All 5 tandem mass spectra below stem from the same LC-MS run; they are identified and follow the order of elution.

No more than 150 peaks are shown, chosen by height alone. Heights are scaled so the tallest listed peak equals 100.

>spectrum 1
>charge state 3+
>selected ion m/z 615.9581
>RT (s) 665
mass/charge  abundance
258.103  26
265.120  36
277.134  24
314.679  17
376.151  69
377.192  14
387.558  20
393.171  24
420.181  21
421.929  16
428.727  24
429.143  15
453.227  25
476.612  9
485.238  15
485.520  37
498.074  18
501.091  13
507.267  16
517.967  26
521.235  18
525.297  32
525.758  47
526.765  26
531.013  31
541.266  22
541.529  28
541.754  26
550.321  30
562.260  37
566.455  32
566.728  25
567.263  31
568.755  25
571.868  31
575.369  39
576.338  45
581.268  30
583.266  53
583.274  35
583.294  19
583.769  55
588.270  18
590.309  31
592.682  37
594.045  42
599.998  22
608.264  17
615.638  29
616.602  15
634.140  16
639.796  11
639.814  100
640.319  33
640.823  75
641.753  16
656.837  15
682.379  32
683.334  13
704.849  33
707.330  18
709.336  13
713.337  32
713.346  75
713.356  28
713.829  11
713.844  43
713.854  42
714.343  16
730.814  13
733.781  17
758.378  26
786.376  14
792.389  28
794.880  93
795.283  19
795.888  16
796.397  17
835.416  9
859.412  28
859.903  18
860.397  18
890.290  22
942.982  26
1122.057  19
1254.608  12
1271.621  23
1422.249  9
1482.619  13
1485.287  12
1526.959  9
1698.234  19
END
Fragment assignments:
ion	m/z
y7+	835.42
y9++ +SQ	525.76
y10++ +D	583.27
y11++ +L	639.81
y12++ +F	713.35
y13++ +Y	794.88
y14++ +E	859.41
y13-NH3++	786.38
y11++ isotope	640.32
y12++ isotope	713.84
y12++ 2nd isotope	714.34
Peptide candidates:
1) GAEYFLDSQNGDKKHH, good
Precursor mass error: +4.5 ppm
Share of listed intensity explained: 20%
Observed mass: 1844.852 Da
Order not fixed by the main ion series: G1-A2, S8-Q9, N10-H16

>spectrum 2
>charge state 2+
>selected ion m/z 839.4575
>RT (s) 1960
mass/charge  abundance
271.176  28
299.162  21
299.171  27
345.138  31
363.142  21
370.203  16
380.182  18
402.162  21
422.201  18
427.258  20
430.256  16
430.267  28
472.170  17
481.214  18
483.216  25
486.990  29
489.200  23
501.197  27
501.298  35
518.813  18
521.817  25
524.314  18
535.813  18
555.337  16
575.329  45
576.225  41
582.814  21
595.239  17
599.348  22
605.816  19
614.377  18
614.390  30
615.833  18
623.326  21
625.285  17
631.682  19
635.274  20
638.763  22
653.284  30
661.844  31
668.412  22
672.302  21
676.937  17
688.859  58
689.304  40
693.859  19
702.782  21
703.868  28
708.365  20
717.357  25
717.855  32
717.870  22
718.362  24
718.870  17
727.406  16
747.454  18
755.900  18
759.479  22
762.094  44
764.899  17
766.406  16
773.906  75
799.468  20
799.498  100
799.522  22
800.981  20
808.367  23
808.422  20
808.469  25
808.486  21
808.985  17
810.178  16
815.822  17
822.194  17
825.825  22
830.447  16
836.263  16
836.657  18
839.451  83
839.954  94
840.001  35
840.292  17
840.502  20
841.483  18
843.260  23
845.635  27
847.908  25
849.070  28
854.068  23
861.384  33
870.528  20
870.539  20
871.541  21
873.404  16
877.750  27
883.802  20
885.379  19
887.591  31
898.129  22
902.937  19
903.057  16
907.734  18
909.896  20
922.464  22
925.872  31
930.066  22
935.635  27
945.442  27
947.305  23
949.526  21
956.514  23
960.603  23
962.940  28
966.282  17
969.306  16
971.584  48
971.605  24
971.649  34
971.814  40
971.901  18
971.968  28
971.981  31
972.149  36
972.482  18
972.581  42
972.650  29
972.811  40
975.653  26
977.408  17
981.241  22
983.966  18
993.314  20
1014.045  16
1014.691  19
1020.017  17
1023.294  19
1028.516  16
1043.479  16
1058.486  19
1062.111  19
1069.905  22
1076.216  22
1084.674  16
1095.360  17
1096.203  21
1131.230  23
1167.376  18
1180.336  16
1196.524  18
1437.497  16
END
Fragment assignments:
ion	m/z
y5+	430.27
y6+ +A	501.30
y7+ +I	614.39
y9+ +GK	799.50
y10+ +A	870.54
y11+ +T	971.58
y12+ +L	1084.67
b9+	808.37
b16++	688.86
b17++ +G	717.36
b18++ +L	773.91
y10-NH3++	427.26
b4-H2O+	345.14
b7-H2O+	576.23
b8-H2O+	689.30
b10-H2O+	861.38
b17-H2O++	708.37
b18-H2O++	764.90
precursor-H2O++	830.45
precursor++	839.45
int GAGL	299.17
b17++ isotope	717.86
b17++ 2nd isotope	718.36
b17++ 3rd isotope	718.87
precursor++ isotope	839.95
y10+ isotope	871.54
Peptide candidates:
1) STSSSSGLTAGKIAGAGLL, firm
Precursor mass error: +3.6 ppm
Share of listed intensity explained: 26%
Observed mass: 1676.900 Da
Order not fixed by the main ion series: S1-G7, G11-K12, G15-A16

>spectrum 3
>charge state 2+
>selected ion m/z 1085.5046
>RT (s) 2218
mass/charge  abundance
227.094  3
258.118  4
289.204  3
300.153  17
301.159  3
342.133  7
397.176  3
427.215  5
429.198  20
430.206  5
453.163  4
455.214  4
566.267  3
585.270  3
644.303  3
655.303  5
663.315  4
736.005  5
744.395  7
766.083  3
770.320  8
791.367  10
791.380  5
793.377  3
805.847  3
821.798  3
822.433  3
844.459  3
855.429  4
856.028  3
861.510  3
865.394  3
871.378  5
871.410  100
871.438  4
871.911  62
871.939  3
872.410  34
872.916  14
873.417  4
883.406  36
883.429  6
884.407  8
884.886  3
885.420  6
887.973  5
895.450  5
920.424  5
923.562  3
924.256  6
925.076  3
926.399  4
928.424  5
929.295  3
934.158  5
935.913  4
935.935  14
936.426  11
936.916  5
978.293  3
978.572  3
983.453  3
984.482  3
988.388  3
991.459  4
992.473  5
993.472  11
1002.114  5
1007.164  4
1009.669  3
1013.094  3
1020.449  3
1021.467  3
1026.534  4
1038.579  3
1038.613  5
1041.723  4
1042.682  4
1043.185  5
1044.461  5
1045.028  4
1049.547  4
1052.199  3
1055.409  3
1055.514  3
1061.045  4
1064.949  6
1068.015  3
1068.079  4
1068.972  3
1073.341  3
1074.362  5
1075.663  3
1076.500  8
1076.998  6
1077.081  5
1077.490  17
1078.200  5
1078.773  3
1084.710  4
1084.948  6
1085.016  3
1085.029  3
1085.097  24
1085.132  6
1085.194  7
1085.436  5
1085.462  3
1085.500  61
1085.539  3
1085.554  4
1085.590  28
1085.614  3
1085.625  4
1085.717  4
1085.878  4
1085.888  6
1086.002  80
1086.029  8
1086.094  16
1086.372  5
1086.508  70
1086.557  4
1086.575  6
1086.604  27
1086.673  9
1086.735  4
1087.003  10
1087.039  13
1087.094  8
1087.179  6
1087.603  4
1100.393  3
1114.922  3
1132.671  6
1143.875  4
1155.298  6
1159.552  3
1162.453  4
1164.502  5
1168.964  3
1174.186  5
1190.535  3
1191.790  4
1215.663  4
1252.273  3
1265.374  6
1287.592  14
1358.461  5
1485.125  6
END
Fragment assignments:
ion	m/z
y5+	663.32
y6+ +Q	791.37
y7+ +E	920.42
y8+ +A	991.46
y10+ +QA	1190.54
y11+ +P	1287.59
y11++	644.30
y15++	871.41
y16++ +E	935.94
y17++ +L	992.47
b3+ +DAL	300.15
b4+ +E	429.20
b6+ +PE	655.30
b7+ +D	770.32
b8+ +L	883.41
y9-H2O+	1044.46
y17-H2O++	983.45
b8-H2O+	865.39
precursor-H2O++	1076.50
precursor++	1085.50
int PEDL	455.21
b3+ isotope	301.16
b4+ isotope	430.21
y15++ isotope	871.91
y15++ 2nd isotope	872.41
y15++ 3rd isotope	872.92
b8+ isotope	884.41
precursor-H2O++ isotope	1077.00
Peptide candidates:
1) DALEPEDLPQAAEQDEMRL, firm
Precursor mass error: +2.3 ppm
Share of listed intensity explained: 37%
Observed mass: 2168.995 Da
Order not fixed by the main ion series: D1-A2, P5-E6, Q10-A11, D15-L19

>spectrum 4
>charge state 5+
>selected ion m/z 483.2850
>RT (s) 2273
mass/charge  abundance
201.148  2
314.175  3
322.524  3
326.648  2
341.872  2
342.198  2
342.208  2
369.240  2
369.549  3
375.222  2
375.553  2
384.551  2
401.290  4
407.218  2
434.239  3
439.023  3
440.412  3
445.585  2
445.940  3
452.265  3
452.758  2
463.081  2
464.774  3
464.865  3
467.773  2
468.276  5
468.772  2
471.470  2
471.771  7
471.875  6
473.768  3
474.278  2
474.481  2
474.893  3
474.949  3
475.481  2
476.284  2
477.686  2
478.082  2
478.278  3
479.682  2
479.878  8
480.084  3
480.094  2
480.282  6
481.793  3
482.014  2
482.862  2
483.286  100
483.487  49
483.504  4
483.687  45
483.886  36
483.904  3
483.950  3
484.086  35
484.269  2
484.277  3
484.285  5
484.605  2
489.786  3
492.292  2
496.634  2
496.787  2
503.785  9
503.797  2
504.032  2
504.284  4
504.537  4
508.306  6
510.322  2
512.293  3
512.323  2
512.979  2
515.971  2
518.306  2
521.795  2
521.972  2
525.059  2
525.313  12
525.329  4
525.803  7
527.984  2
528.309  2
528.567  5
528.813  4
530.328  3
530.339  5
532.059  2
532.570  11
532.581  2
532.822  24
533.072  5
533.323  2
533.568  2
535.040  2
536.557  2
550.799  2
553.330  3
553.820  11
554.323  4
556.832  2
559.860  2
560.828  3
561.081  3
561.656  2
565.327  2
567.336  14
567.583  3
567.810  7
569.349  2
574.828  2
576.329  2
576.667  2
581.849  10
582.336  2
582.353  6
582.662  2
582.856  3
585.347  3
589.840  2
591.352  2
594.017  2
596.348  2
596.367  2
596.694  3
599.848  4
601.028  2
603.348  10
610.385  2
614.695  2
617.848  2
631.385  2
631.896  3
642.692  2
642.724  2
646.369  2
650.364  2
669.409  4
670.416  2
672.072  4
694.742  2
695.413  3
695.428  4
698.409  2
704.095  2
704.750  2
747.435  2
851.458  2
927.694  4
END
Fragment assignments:
ion	m/z
y3+ +LLR	401.29
y3++	201.15
y4+ +E	530.33
y8++	525.31
y9++ +L	581.85
y10++ +V	631.39
y11++ +Q	695.41
y12+++ +R	515.97
y14+++ +LQ	596.37
b7++	434.24
b8++ +R	512.29
b9++ +Q	576.33
b9+++	384.55
b13+++	521.97
y4-H2O+	512.32
y5-NH3+	669.41
b8-NH3++	503.79
b9-NH3++	567.81
precursor-H2O^5	479.68
precursor-NH3^5	479.88
precursor^5	483.29
int PSRLQ	582.34
precursor^5 isotope	483.49
precursor^5 2nd isotope	483.69
precursor^5 3rd isotope	483.89
b8-NH3++ isotope	504.28
y9++ isotope	582.35
y9++ 2nd isotope	582.86
y5-NH3+ isotope	670.42
Peptide candidates:
1) [+42.0106]-SRPSRLQRQVLSLYRELLR, good
Precursor mass error: +0.5 ppm
Share of listed intensity explained: 44%
Observed mass: 2411.389 Da
Order not fixed by the main ion series: S1-R5, L6-Q7, S12-L13, Y14-R15, L17-R19

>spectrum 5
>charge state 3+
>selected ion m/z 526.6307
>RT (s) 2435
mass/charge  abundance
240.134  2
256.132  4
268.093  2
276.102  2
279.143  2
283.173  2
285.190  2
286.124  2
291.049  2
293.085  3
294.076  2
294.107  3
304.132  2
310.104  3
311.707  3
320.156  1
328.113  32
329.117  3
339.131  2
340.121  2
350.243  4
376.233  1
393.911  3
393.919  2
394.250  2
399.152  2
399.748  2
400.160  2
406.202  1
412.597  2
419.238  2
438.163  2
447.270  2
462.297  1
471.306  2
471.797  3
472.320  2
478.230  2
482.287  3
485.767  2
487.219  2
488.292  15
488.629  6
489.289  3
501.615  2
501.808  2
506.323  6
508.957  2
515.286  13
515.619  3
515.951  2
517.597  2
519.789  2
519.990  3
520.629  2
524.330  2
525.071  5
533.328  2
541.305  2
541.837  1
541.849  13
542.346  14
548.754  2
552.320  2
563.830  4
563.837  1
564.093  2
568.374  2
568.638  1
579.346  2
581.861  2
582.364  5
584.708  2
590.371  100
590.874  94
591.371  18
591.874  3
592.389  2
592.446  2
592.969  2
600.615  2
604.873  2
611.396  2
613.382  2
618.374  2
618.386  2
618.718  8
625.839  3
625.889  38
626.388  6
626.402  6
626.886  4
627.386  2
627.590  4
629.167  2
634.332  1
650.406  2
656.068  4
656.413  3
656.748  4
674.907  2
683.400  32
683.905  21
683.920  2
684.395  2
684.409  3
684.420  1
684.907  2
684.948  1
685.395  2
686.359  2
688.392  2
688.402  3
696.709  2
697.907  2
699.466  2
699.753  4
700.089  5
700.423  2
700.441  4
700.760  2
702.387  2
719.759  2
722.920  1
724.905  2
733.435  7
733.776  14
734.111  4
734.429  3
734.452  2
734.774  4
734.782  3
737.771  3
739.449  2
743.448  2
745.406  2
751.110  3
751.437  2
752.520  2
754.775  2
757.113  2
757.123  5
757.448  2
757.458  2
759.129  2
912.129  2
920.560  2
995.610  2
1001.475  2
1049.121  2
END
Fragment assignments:
ion	m/z
y4+	472.32
y6+ +AR	699.47
y9++ +AQL	506.32
y10++ +A	541.85
y11++ +P	590.37
y12++ +A	625.89
y13++ +D	683.40
y14+++ +P	488.29
b3+ +DPD	328.11
b4+ +A	399.15
b14++	702.39
y5-NH3+	611.40
y8-NH3++	462.30
y10-NH3++	533.33
y11-NH3++	581.86
y14-H2O++	722.92
b3-H2O+	310.10
precursor-H2O+++	520.63
int APA	240.13
b3+ isotope	329.12
y14+++ isotope	488.63
y10++ isotope	542.35
y11++ isotope	590.87
y11++ 2nd isotope	591.37
y11++ 3rd isotope	591.87
y12++ isotope	626.39
y12++ 2nd isotope	626.89
y12++ 3rd isotope	627.39
y13++ isotope	683.91
y13++ 2nd isotope	684.41
y13++ 3rd isotope	684.91
Peptide candidates:
1) DPDAPAAQLARALLR, firm
Precursor mass error: +1.1 ppm
Share of listed intensity explained: 58%
Observed mass: 1576.870 Da
Order not fixed by the main ion series: A7-L9, A10-R11, A12-L14

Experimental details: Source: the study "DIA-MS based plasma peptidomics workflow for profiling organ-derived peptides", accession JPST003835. Species of origin: Mus musculus. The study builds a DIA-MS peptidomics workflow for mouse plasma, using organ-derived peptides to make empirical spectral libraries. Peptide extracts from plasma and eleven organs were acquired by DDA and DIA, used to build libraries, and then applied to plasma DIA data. Conditions of this sample: material: hippocampus; extract: endogenous peptide extract. Peptides analyzed as is, no protease digest. The mass spectrometer was timsTOF HT.